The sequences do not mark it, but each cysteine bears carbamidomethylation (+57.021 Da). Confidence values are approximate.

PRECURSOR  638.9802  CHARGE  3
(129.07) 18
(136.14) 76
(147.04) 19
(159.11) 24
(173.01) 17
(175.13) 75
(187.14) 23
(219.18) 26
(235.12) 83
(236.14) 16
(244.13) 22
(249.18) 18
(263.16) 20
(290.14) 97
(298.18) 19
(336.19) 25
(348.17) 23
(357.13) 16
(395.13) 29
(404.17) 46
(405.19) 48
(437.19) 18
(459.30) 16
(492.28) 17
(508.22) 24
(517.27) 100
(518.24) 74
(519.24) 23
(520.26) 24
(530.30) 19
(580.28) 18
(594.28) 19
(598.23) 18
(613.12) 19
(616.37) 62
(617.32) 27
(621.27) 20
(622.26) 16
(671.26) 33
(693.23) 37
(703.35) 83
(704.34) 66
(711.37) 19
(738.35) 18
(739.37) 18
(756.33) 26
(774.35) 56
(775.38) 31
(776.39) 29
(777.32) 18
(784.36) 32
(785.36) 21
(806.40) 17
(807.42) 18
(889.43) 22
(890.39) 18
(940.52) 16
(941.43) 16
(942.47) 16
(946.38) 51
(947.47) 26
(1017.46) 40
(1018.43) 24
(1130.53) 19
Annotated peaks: 136.14 immonium Y; 175.13 y1; 249.18 a2; 290.14 y2; 405.19 y3; 437.19 b3; 518.24 y4; 519.24 y4 iso1; 617.32 y5; 671.26 b5; 704.34 y6; 756.33 a6 or b14++; 775.38 y7; 784.36 b6
Assignment: YICYALLAGDASVLN[Deamidated]DR
Probability: 45%
Next best: YICYALLAGDASVLNDR isolated at M+1 (5%)
The 1 Da shift has two readings: isotope or deamidation.

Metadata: Sample from Trichodesmium erythraeum IMS101. Experimental condition: strain: IMS101. The protein sample was treated with trypsin for digestion. Measurements were performed with Orbitrap Fusion as the instrument. Fragment masses are of low resolution, good to about 0.5 m/z.